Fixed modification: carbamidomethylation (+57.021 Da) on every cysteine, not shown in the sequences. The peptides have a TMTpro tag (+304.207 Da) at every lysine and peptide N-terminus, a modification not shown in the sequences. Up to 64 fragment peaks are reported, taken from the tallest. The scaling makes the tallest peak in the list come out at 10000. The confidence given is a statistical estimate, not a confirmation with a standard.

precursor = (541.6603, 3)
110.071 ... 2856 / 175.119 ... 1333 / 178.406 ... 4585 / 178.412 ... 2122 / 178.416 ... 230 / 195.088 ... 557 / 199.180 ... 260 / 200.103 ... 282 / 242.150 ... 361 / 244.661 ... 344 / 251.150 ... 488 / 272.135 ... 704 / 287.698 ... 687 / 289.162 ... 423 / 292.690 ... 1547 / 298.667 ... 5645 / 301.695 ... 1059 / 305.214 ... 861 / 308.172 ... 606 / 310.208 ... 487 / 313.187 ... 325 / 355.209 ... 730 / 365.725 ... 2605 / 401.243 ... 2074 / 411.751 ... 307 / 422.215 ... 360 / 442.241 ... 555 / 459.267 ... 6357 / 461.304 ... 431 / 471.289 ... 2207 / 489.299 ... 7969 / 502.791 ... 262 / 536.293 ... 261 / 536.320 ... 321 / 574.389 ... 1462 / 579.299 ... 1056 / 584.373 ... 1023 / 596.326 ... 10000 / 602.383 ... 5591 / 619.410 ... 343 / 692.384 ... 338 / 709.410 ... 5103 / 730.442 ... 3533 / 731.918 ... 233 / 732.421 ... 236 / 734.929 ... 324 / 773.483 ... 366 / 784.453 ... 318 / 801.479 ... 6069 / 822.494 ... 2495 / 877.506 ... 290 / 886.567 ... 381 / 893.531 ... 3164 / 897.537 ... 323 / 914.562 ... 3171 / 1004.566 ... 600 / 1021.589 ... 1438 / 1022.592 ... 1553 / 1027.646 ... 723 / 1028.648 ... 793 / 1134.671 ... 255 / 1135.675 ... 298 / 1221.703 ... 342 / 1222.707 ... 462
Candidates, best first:
1. PSIQALIHGLNR (confidence 99%)
Modified residues: only the fixed ones | Chemical formula: C66[13C]7H124N20[15N]2O19 | Intensity explained: 81% | Cleavages seen: 9 of 11 | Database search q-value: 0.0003 | Taxon: Homo sapiens | Observed mass: 1621.959 Da
Identified fragments: y1 = 175.119 | y2 = 289.162 | y4 = 459.267 | y5 = 596.326 | y5 2+ = 298.667 | y6 = 709.410 | y6 2+ = 355.209 | y7 = 822.494 | y7 2+ = 411.751 | y8 = 893.531 | y9 = 1021.589 | y10 = 1134.671 | b2 = 489.299 | b3 = 602.383 | b4 = 730.442 | b5 = 801.479 | b6 = 914.562 | b7 = 1027.646 | y2-NH3 = 272.135 | y4-NH3 = 442.241 | y5-NH3 = 579.299 | y6-NH3 = 692.384 | y9-NH3 = 1004.566 | b2-H2O = 471.289 | b3-H2O = 584.373 | b5-NH3 = 784.453 | b6-NH3 = 897.537 | a2 = 461.304 | a3 = 574.389 | a5 = 773.483 | a6 = 886.567 | int(HG) = 195.088 | int(QA) = 200.103 | int(IQ) = 242.150 | int(IH) = 251.150 | int(IHG) = 308.172 | int(IQA) = 313.187 | int(HGLN) = 422.215 | immonium H = 110.071 | tag ion = 305.214 | y9 isotope = 1022.592 | b7 isotope = 1028.648 | y10 isotope = 1135.675

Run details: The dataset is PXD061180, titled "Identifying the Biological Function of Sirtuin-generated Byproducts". Source species: Homo sapiens. Digested with trypsin. Instrument: Orbitrap Fusion Lumos; fragmentation: HCD.